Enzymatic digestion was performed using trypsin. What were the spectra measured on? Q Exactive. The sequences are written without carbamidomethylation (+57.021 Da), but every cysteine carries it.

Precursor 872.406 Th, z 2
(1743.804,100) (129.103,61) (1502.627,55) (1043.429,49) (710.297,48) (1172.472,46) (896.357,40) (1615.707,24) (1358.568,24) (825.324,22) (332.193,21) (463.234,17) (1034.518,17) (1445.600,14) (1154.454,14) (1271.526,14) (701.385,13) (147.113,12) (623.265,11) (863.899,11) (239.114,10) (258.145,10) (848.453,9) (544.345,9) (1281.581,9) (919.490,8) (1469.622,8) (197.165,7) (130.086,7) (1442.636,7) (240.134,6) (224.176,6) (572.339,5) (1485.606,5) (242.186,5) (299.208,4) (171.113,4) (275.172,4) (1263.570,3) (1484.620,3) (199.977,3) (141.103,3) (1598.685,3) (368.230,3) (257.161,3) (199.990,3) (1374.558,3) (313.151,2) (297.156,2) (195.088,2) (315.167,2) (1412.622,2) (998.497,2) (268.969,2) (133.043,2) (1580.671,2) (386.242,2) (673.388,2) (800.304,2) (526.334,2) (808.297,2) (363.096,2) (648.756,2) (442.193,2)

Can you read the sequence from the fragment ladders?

Precursor record: m/z 872.406 | charge 2+ | neutral mass 1742.797 Da.

y fragments, read from the C-terminus, starting with one water and one proton (19.018):
y1 147.113: +128.095 = K
y2 275.172: +128.059 = Q
y3 332.193: +57.021 = G
y4 463.234: +131.041 = M
y5 623.265: +160.031 = C(+57.02)
y6 710.297: +87.032 = S
y7 825.324: +115.027 = D
y8 896.357: +71.033 = A
y9 1043.429: +147.072 = F
y10 1172.472: +129.043 = E
y 1358.568: +186.096 = maybe W, or S + V; order not shown
y 1445.600: +87.032 = S
y 1502.627: +57.027 = G
y 1615.707: +113.080 = L/I
Intact peptide (MH+) less the final y ion: 128.10 = K

In the b series, reading runs from the N-terminus and begins at a proton (1.007):
b2 242.186: +241.179 = maybe K + L/I; order not shown
b3 299.208: +57.022 = G
b4 386.242: +87.034 = S
b 572.339: +186.097 = maybe W, or S + V; order not shown
b 701.385: +129.046 = E
b 848.453: +147.068 = F
b 919.490: +71.037 = A
b 1034.518: +115.028 = D
b 1281.581: +247.063 = maybe C(+57.02) + S; order not shown
b 1412.622: +131.041 = M
From the last b ion to the whole peptide (MH+, less water): 313.17 = a gap of unknown composition

These steps get as far as KLGS[186.097]EFADSCMGQK, leaving the gaps open. Each L may be isoleucine.

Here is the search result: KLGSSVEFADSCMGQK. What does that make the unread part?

Gap 186.097 -> SV (186.100)
Whole peptide: calculated 1742.797 Da, measured 1742.797.

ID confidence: 99%
Peak labels: y1 = 147.113 | y2 = 275.172 | y3 = 332.193 | y4 = 463.234 | y5 = 623.265 | y6 = 710.297 | y7 = 825.324 | y8 = 896.357 | y9 = 1043.429 | y10 = 1172.472 | y12 = 1358.568 | y13 = 1445.600 | y14 = 1502.627 | y15 = 1615.707 | b2 = 242.186 | b3 = 299.208 | b4 = 386.242 | b6 = 572.339 | b7 = 701.385 | b8 = 848.453 | b9 = 919.490 | b10 = 1034.518 | b12 = 1281.581 | b13 = 1412.622 | y1-H2O = 129.103 | y1-NH3 = 130.086 | y2-H2O = 257.161 | y2-NH3 = 258.145 | y3-NH3 = 315.167 | y7-NH3 = 808.297 | y10-H2O = 1154.454 | y14-H2O = 1484.620 | y14-NH3 = 1485.606 | y15-NH3 = 1598.685 | b2-H2O = 224.176 | b4-H2O = 368.230 | b12-H2O = 1263.570 | b15-NH3 = 1580.671 | a6 = 544.345 | a7 = 673.388 | p-NH3 2+ = 863.899 | p = 1743.804 | internal-LG = 171.113 | internal-DSC = 363.096 | imm. C(cam) = 133.043